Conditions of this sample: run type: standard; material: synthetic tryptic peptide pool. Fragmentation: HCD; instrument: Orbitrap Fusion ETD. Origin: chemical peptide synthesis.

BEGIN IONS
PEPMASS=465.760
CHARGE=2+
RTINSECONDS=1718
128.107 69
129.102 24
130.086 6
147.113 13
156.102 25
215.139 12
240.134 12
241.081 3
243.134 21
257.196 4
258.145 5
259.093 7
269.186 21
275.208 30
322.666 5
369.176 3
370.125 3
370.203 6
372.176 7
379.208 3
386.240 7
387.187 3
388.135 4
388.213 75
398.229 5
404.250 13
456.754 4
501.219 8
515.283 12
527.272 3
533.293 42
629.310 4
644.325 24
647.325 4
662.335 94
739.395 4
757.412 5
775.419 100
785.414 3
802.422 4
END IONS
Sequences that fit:
1. (+42.01)-LLEEEKK 80%
2. (+42.01)-IIEEEKK 5%
These differ only by I and L, which have the same mass.
Observed mass: 929.505 Da
Ions assigned for the first candidate: {"a1": 128.107, "y1-H2O": 129.102, "y1-NH3": 130.086, "y1": 147.113, "b1": 156.102, "LE-CO internal": 215.139, "EE-H2O internal": 241.081, "LE internal": 243.134, "y2-H2O": 257.196, "y4-H2O++": 258.145, "EE internal": 259.093, "b2": 269.186, "y2": 275.208, "y5-H2O++": 322.666, "EEK-H2O internal": 369.176, "EEE-H2O internal": 370.125, "LEE internal": 372.176, "y6-H2O++": 379.208, "y3-H2O": 386.240, "EEK internal": 387.187, "EEE internal": 388.135, "y6++": 388.213, "b3": 398.229, "y3": 404.250, "precursor-H2O++": 456.754, "LEEE internal": 501.219, "y4-H2O": 515.283, "b4": 527.272, "y4": 533.293, "y5-H2O": 644.325, "y5": 662.335, "y6-H2O": 757.412, "y6": 775.419}